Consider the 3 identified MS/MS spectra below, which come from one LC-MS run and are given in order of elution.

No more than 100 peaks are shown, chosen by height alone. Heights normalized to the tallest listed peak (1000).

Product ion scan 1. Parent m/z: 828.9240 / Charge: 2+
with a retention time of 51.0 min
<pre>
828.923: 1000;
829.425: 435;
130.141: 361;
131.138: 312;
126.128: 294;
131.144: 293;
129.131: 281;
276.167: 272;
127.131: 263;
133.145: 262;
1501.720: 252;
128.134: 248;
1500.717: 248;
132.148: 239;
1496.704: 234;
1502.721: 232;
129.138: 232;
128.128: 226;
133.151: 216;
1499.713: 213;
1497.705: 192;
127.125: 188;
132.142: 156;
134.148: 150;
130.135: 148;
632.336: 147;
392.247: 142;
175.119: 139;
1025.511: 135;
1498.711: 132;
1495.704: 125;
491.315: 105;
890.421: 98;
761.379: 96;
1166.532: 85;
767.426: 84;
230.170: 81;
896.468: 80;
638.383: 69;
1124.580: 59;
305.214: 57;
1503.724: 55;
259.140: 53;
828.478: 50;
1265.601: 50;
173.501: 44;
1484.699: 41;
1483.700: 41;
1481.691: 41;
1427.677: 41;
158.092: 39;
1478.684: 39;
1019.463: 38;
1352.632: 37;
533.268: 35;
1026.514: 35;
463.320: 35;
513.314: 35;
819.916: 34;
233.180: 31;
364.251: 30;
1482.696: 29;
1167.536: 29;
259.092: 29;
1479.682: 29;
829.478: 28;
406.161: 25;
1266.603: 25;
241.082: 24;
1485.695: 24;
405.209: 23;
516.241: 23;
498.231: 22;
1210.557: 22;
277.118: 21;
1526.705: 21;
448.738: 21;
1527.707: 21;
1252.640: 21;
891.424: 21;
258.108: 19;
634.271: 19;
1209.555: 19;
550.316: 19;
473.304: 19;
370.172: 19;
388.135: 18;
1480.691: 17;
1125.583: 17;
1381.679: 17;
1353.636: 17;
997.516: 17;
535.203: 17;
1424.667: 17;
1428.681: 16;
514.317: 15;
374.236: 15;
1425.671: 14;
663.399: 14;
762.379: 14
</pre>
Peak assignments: y1 +R = 175.119 | y2 +T = 276.167 | y3 +E = 405.209 | y4 +Q = 533.268 | y5 +V = 632.336 | y6 +E = 761.379 | y7 +E = 890.421 | y8 +E = 1019.463 | y9 +F = 1166.532 | y10 +V = 1265.601 | b1 +[TMTpro]-S = 392.247 | b2 +V = 491.315 | b3 +F = 638.383 | b4 +E = 767.426 | b5 +E = 896.468 | b6 +E = 1025.511 | b7 +V = 1124.580 | b8 +Q = 1252.640 | b9 +E = 1381.679 | y1-NH3 = 158.092 | y2-NH3 = 259.140 | y4-NH3 = 516.241 | b2-H2O = 473.304 | a1 = 364.251 | a2 = 463.320 | a6 = 997.516 | parent-H2O^2 = 819.916 | parent^2 = 828.923 | int. EE-H2O = 241.082 | int. QE = 258.108 | int. EE = 259.092 | int. FE = 277.118 | int. EEE = 388.135 | int. FEE = 406.161 | int. FEEE = 535.203 | whole tag = 305.214 | reporter ion = 126.128 | reporter ion = 127.125 | reporter ion = 127.131 | reporter ion = 128.128 | reporter ion = 128.134 | reporter ion = 129.131 | reporter ion = 129.138 | reporter ion = 130.135 | reporter ion = 130.141 | reporter ion = 131.138 | reporter ion = 131.144 | reporter ion = 132.142 | reporter ion = 132.148 | reporter ion = 133.145 | reporter ion = 133.151 | reporter ion = 134.148 | y6 13C = 762.379 | parent^2 13C = 829.425 | y7 13C = 891.424 | b6 13C = 1026.514 | b7 13C = 1125.583 | y9 13C = 1167.536 | y10 13C = 1266.603
Best match: [TMTpro]-SVFEEEVQETR
Confidence: 99%
Modified residues: a TMTpro tag on the N-terminus; Error: +0.4 ppm; Bond coverage: 10 of 10; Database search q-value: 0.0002

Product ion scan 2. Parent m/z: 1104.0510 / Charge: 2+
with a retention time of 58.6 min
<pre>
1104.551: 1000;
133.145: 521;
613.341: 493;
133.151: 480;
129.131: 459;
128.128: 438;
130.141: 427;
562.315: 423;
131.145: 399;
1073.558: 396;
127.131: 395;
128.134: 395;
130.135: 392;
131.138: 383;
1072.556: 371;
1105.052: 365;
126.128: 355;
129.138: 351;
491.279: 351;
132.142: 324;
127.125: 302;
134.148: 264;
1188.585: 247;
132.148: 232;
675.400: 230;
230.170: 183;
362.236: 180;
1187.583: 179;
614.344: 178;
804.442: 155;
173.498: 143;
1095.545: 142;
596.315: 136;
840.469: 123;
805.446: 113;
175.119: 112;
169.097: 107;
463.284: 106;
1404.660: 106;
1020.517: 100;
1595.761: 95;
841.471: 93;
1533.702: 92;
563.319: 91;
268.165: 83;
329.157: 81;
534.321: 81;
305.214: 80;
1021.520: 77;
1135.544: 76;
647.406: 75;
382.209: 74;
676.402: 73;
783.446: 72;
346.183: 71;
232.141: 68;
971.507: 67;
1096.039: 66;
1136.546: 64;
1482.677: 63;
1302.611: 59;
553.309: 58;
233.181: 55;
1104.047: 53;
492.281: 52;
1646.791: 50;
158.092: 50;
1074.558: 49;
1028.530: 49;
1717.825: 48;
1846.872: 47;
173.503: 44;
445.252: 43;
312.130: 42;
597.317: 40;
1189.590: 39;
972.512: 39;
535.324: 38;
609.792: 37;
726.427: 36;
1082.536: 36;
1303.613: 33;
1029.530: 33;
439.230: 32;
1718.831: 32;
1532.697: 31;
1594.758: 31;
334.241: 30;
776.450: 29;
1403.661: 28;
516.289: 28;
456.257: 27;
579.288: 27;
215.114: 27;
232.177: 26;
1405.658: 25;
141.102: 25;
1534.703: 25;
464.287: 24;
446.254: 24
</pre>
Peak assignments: y1 +R = 175.119 | y2 +G = 232.141 | y3 +N = 346.183 | y4 +V = 445.252 | y5 +A = 516.289 | y6 +P = 613.341 | y7 +I = 726.427 | y8 +G = 783.446 | y9 +G = 840.469 | y10 +M = 971.507 | y11 +T = 1072.556 | y12 +D = 1187.583 | y13 +D = 1302.611 | y14 +T = 1403.661 | y15 +E = 1532.697 | b1 +[TMTpro]-G = 362.236 | b2 +E = 491.279 | b3 +A = 562.315 | b4 +I = 675.400 | b5 +E = 804.442 | b7 +TD = 1020.517 | b8 +D = 1135.544 | b13 = 1594.758 | y1-NH3 = 158.092 | y2-NH3 = 215.114 | y3-NH3 = 329.157 | y6-NH3 = 596.315 | a1 = 334.241 | a2 = 463.284 | a3 = 534.321 | a4 = 647.406 | a5 = 776.450 | parent-NH3^2 = 1095.545 | parent^2 = 1104.047 | int. PA-CO = 141.102 | int. PA = 169.097 | int. GIP = 268.165 | int. PAVN = 382.209 | int. PAVNG = 439.230 | whole tag = 305.214 | reporter ion = 126.128 | reporter ion = 127.125 | reporter ion = 127.131 | reporter ion = 128.128 | reporter ion = 128.134 | reporter ion = 129.131 | reporter ion = 129.138 | reporter ion = 130.135 | reporter ion = 130.141 | reporter ion = 131.138 | reporter ion = 131.145 | reporter ion = 132.142 | reporter ion = 132.148 | reporter ion = 133.145 | reporter ion = 133.151 | reporter ion = 134.148 | y4 13C = 446.254 | a2 13C = 464.287 | b2 13C = 492.281 | a3 13C = 535.324 | b3 13C = 563.319 | y6-NH3 13C = 597.317 | y6 13C = 614.344 | b4 13C = 676.402 | b5 13C = 805.446 | y9 13C = 841.471 | y10 13C = 972.512 | b7 13C = 1021.520 | y11 13C = 1073.558 | y11 13C2 = 1074.558 | parent-NH3^2 13C = 1096.039 | b8 13C = 1136.546 | y12 13C = 1188.585 | y12 13C2 = 1189.590 | y13 13C = 1303.613
Best match: [TMTpro]-GEAIETDDTMGGIPAVNGR
Confidence: 99%
Modified residues: a TMTpro tag on the N-terminus; Error: +0.6 ppm; Bond coverage: 18 of 18; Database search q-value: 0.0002

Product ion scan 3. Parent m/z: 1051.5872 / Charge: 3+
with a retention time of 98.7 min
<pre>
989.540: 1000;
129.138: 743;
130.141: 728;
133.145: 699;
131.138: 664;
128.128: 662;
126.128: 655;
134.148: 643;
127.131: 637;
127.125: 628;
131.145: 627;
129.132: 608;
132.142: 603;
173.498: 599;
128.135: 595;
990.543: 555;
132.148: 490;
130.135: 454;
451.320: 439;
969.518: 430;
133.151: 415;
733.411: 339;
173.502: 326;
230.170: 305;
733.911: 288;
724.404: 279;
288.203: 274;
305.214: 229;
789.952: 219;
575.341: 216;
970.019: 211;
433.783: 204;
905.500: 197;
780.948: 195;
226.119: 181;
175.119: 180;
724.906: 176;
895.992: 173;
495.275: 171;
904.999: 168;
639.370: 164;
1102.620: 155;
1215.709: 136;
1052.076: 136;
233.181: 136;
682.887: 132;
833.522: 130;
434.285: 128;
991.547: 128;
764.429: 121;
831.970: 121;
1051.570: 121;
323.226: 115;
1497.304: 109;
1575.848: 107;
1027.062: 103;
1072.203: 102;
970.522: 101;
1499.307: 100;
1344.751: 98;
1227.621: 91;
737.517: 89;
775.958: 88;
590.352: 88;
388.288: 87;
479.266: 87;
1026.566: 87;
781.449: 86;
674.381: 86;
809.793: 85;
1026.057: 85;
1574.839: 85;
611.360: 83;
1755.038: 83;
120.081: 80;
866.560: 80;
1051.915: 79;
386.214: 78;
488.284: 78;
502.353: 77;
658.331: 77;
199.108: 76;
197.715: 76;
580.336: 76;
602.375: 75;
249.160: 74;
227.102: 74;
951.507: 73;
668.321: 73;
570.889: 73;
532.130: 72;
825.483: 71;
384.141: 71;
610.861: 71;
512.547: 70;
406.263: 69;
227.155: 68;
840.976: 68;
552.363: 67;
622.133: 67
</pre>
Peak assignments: y1 +R = 175.119 | y2 +L = 288.203 | y4 +AE = 488.284 | y6 +YL = 764.429 | y8 +PQ = 989.540 | y8^2 = 495.275 | y9 +I = 1102.620 | y10 +L = 1215.709 | y11 +E = 1344.751 | y13 +TE = 1574.839 | b1 +[TMTpro]-K[TMTpro] = 737.517 | b2 +E = 866.560 | b2^2 = 433.783 | b5^2 +PGE = 575.341 | b6^2 +A = 610.861 | b7^2 +G = 639.370 | b8^2 +S = 682.887 | b9^2 +T = 733.411 | b10^2 +I = 789.952 | b12^2 +TE = 904.999 | b13^2 +E = 969.518 | b14^2 +L = 1026.057 | b9-H2O^2 = 724.404 | b10-H2O^2 = 780.948 | b11-NH3^2 = 831.970 | b12-H2O^2 = 895.992 | int. EP-CO = 199.108 | int. PQ = 226.119 | int. EP = 227.102 | whole tag = 305.214 | reporter ion = 126.128 | reporter ion = 127.125 | reporter ion = 127.131 | reporter ion = 128.128 | reporter ion = 128.135 | reporter ion = 129.132 | reporter ion = 129.138 | reporter ion = 130.135 | reporter ion = 130.141 | reporter ion = 131.138 | reporter ion = 131.145 | reporter ion = 132.142 | reporter ion = 132.148 | reporter ion = 133.145 | reporter ion = 133.151 | reporter ion = 134.148 | b2^2 13C = 434.285 | b6^2 13C = 611.360 | b9-H2O^2 13C = 724.906 | b9^2 13C = 733.911 | b10-H2O^2 13C = 781.449 | b12^2 13C = 905.500 | b13^2 13C = 970.019 | b13^2 13C2 = 970.522 | y8 13C = 990.543 | y8 13C2 = 991.547 | b14^2 13C = 1026.566 | b14^2 13C2 = 1027.062 | y13 13C = 1575.848
Best match: [TMTpro]-K[TMTpro]EPGEAGSTITEELIPQYLAELR
Confidence: 99%
Modified residues: a TMTpro tag on the N-terminus and a TMTpro tag on K1; Error: +4.3 ppm; Bond coverage: 16 of 22; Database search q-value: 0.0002

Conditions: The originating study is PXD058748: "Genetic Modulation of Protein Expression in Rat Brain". Sample origin: Rattus norvegicus. Sample conditions: material: whole brain. Peptides were generated by digestion with trypsin. Recorded with HCD fragmentation (instrument: Orbitrap Fusion).